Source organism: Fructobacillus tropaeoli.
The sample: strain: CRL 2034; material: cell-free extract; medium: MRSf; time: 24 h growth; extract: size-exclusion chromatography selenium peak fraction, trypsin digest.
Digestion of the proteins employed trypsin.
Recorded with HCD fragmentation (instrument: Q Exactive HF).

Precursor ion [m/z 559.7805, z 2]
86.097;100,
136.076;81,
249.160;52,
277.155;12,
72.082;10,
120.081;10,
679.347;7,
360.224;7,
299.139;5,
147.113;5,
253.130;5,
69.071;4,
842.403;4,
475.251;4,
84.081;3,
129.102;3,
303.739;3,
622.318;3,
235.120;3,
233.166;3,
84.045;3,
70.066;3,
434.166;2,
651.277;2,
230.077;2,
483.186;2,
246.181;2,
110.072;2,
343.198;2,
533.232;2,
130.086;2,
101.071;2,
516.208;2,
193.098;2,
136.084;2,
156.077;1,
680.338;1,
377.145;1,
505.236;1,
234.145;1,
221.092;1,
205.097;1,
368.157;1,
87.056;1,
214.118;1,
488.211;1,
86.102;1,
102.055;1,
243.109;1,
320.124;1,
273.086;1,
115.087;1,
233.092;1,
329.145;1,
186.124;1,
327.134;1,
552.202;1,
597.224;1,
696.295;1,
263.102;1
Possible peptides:
1. IYYGFDNVK - almost certain
Modifications: none
Elemental formula: C54H75N11O15
Monoisotopic mass: 1117.5444 Da
Share of listed intensity explained: 86%
Bonds covered: 7 of 8
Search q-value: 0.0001
Species: Fructobacillus tropaeoli
Observed mass: 1117.546 Da
Order not fixed by the main ion series: I1-Y2
Assignments: 86.097 is imm. L/I, 136.076 is imm. Y, 249.160 is a2, 277.155 is b2, 72.082 is imm. V, 120.081 is imm. F, 679.347 is y6, 360.224 is y3, 299.139 is internal-YY-28, 147.113 is y1, 842.403 is y7, 475.251 is y4, 84.081 is imm. K-17, 129.102 is y1-18, 622.318 is y5, 434.166 is internal-GFDN, 230.077 is internal-DN, 483.186 is internal-YGFD, 246.181 is y2, 343.198 is y3-17, 130.086 is y1-17, 193.098 is internal-YG-28, 377.145 is internal-FDN, 221.092 is internal-YG, 205.097 is internal-GF, 87.056 is imm. N, 214.118 is internal-NV, 320.124 is internal-GFD, 329.145 is internal-DNV, 186.124 is internal-NV-28, 327.134 is internal-YY, 263.102 is internal-FD